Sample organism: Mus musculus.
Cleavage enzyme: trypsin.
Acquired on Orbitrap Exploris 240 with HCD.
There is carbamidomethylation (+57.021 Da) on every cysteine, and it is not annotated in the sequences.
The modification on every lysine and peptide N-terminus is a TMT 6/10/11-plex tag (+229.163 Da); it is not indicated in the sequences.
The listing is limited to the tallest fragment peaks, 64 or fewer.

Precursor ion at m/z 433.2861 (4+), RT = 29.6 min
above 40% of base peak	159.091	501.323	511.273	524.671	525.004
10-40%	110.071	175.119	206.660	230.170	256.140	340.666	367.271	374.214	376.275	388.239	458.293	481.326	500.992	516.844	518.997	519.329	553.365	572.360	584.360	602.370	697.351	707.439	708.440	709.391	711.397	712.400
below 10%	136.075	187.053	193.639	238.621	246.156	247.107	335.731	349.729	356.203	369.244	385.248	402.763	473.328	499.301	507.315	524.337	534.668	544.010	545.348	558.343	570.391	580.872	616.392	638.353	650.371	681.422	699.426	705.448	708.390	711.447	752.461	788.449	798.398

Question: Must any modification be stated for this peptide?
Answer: No reportable modification.

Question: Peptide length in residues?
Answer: It contains 9 residues.

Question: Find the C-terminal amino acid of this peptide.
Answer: Lysine, written K.

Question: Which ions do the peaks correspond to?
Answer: 193.639 -> b1^2 | 230.170 -> whole tag | 349.729 -> b4^2 | 367.271 -> y2^2 | 376.275 -> y1 | 385.248 -> b5^2 | 481.326 -> y4^2 | 499.301 -> b7^2 | 516.844 -> y5^2 | 553.365 -> b3-NH3 | 570.391 -> b3 | 572.360 -> y6-NH3^2 | 580.872 -> y6^2 | 616.392 -> y7^2 | 681.422 -> b4-NH3 | 752.461 -> b5-NH3

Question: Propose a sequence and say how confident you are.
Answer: RIAQAVEKK
Confidence in the match: 0.99
Likely co-fragmented peptide: SALTWHQAR (3+), giving 175.119 -> y1 | 246.156 -> y2 | 374.214 -> y3 | 388.239 -> b2 | 501.323 -> b3 | 511.273 -> y4 | 602.370 -> b4 | 697.351 -> y5 | 788.449 -> b5 | 798.398 -> y6